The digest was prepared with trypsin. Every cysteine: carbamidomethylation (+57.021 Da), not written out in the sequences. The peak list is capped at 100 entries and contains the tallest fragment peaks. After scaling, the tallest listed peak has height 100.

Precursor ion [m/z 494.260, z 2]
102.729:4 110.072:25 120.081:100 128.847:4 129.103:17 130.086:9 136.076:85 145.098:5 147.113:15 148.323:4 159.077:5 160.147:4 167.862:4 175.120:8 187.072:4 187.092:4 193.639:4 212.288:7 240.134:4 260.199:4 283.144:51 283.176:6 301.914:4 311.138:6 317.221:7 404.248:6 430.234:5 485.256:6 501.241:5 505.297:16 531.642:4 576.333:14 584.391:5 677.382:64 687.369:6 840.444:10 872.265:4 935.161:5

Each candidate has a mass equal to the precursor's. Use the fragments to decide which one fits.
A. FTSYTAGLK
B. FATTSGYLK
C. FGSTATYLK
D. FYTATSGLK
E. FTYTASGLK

D, i.e. FYTATSGLK.

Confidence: high, 99%
Peaks accounted for:
m/z 147.113: y1 +K
m/z 260.199: y2 +L
m/z 317.221: y3 +G
m/z 404.248: y4 +S
m/z 505.297: y5 +T
m/z 576.333: y6 +A
m/z 677.382: y7 +T
m/z 840.444: y8 +Y
m/z 311.138: b2 +FY
m/z 129.103: y1-18
m/z 130.086: y1-17
m/z 283.144: a2
m/z 485.256: prec-18^2+
m/z 120.081: imm. F
m/z 136.076: imm. Y